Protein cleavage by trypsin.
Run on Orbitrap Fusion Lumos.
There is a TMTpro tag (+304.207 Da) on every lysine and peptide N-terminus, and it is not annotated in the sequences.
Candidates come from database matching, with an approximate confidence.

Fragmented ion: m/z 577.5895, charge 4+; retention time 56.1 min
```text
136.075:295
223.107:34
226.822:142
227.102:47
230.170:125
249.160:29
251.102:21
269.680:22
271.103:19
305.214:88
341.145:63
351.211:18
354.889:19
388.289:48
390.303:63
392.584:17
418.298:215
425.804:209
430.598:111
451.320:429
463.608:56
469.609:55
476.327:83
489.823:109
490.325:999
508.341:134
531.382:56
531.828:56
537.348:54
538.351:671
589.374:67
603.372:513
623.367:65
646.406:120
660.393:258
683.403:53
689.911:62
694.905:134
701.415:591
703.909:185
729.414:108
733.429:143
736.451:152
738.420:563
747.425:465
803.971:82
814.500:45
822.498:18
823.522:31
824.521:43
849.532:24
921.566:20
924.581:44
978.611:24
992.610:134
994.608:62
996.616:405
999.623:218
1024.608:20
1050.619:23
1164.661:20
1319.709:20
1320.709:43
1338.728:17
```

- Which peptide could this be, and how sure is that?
  LKEPENSSIYSK - near certain

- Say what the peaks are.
  490.325: b3 2+; 538.351: y2; 701.415: y3; 738.420: b8-H2O 2+; 603.372: b5 2+; 747.425: b8 2+; 451.320: y1; 136.075: imm. Y; 660.393: b6 2+; 418.298: b1; 425.804: b2 2+; 703.909: b7 2+; 694.905: b7-H2O 2+; 305.214: cleaved tag; 803.971: b9 2+; 341.145: internal PEN; 390.303: a1; 683.403: y3-H2O; 227.102: internal EP; 814.500: y4; 223.107: internal YS-CO; 269.680: y2 2+; 251.102: internal YS; 351.211: y3 2+